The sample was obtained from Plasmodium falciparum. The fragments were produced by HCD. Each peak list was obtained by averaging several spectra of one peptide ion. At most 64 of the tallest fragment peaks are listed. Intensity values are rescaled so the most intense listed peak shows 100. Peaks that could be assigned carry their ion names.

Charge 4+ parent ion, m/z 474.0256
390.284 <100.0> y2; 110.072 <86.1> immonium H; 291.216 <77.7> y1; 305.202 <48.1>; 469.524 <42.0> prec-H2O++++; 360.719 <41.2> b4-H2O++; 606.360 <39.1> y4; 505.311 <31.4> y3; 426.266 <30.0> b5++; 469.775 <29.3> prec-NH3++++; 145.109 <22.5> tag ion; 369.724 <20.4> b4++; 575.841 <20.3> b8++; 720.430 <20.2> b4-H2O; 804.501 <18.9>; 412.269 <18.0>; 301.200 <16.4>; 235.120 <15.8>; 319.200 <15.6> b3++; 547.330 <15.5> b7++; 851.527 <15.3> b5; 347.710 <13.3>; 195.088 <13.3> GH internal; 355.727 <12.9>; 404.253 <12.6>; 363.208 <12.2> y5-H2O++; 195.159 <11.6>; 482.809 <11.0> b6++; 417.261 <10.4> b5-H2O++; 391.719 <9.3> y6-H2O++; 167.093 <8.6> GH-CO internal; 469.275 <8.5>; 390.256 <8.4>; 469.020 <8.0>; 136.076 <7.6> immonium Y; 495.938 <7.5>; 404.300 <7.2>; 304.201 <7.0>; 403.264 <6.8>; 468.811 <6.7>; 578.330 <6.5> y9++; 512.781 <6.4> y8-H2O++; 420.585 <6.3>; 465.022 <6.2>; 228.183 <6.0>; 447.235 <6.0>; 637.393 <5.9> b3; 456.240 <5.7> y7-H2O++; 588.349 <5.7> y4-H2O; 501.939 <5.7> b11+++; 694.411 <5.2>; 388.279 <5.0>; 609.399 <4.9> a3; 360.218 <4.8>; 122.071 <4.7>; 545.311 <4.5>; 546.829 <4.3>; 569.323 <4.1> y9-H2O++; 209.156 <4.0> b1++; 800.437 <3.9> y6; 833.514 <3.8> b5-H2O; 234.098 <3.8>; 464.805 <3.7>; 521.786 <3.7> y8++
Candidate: [iTRAQ4plex]-K[iTRAQ4plex]GYTLIEGHTDVK[iTRAQ4plex]
Match confidence: 99%
Calculated mass: 1892.0733 Da | Intensity explained: 72% | Bond coverage: 11 of 12 | Source protein: Small ribosomal subunit protein eS1 (RPS3A, O97313) | Species: Plasmodium falciparum | Order taken from the database: G2-Y3